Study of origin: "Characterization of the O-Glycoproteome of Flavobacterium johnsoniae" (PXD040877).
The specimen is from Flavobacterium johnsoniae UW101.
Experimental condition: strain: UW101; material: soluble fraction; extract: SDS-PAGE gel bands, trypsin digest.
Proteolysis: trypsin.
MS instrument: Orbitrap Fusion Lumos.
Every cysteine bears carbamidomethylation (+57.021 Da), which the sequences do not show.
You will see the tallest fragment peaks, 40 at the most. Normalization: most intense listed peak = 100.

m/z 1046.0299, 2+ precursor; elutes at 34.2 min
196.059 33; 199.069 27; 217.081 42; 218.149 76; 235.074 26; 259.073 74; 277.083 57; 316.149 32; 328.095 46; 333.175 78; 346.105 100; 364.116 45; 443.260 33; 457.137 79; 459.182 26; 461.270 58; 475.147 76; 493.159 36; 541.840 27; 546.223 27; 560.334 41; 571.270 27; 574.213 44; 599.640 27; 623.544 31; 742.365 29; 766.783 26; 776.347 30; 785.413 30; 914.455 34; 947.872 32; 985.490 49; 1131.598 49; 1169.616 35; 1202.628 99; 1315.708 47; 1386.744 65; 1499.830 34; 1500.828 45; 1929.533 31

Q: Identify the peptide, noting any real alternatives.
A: EM[Oxidation]SEVLAIALTDQNVKN[Deamidated]AK, 98%

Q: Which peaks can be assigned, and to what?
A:
346.105  b3-H2O+
1202.628  y11+
333.175  y3+
218.149  y2+
475.147  b4-H2O+
259.073  b2-H2O+
1386.744  y13+
461.270  y4+
277.083  b2+
1131.598  y10+
1315.708  y12+
1500.828  y14+ isotope
364.116  b3+
574.213  b5-H2O+
217.081  internal SE
560.334  y5+
493.159  b4+
1499.830  y14+
443.260  y4-H2O+
316.149  y3-NH3+
776.347  b7+
785.413  y7-NH3+
199.069  internal SE-H2O
459.182  internal TDQN
235.074  internal M[Oxidation]S

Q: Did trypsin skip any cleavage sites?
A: The missed-cleavage count is 1, with no cut after K16.

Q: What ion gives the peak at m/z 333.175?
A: For m/z 333.175, the assignment is y3+: the last 3 residues (NAK), charge 1+.

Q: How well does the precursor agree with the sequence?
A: The deviation from the calculated m/z of 1046.0355 is -5.4 ppm.